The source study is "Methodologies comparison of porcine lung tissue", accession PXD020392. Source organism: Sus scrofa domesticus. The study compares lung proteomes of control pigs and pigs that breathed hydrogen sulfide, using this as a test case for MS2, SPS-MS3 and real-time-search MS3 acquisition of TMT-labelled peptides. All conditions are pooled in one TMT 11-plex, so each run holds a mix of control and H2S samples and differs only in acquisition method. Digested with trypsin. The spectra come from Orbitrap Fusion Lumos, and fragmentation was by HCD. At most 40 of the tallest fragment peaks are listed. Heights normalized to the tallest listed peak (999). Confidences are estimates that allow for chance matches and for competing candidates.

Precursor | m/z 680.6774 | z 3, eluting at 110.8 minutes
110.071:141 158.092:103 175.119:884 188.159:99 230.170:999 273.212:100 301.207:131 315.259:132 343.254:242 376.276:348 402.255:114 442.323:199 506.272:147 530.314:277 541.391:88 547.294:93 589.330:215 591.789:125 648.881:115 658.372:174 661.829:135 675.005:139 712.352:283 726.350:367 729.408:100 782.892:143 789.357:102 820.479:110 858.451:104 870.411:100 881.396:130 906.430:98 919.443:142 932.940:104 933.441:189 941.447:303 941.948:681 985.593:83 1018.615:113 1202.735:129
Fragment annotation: none made
Best candidate: none found
Observed mass: 2039.010 Da